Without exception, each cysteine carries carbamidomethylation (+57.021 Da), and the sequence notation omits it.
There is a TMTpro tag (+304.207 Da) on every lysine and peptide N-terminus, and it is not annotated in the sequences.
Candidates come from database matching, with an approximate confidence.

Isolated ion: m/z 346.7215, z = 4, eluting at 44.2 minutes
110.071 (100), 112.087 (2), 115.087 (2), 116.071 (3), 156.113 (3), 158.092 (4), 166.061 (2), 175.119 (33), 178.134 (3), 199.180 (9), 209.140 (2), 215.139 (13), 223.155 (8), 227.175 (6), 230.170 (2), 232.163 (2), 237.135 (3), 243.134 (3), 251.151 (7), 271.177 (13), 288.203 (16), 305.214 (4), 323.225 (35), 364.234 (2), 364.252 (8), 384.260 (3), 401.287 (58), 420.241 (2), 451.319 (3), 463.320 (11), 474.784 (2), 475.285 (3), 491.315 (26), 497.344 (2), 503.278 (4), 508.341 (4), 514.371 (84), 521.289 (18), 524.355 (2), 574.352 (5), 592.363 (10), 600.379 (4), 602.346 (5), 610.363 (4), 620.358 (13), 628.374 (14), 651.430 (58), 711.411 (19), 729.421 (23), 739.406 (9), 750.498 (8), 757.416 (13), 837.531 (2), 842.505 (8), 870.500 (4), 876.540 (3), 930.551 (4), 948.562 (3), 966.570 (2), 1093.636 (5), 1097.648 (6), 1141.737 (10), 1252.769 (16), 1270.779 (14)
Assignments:
175.119,y1
288.203,y2
401.287,y3
514.371,y4
651.430,y5
750.498,y6
837.531,y7
966.570,y8
870.500,b5
158.092,y1-NH3
271.177,y2-NH3
384.260,y3-NH3
497.344,y4-NH3
948.562,y8-H2O
474.784,y8-H2O++
842.505,a5
199.180,II-CO internal
209.140,VH-CO internal
223.155,HI-CO internal
227.175,II internal
237.135,VH internal
251.151,HI internal
364.234,HII internal
110.071,imm. H
112.087,imm. R-NH3
305.214,whole tag
Sequence: LESVHIILR
Confidence: 99%
Next best: none found
PTMs: only the fixed ones | Elemental formula: C57[13C]7H111N15[15N]2O16 | Monoisotopic mass: 1382.8570 Da | Error: -0.1 ppm

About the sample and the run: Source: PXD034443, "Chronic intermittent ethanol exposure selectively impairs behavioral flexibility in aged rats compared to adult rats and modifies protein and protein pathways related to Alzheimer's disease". Sample organism: Rattus norvegicus. Experimental condition: material: hippocampus; time: young adult (8 weeks old at start); tmt mix: ethanol gavage and water gavage rats; fraction: 10. The protease here was trypsin. Note that the instrument was Q Exactive HF.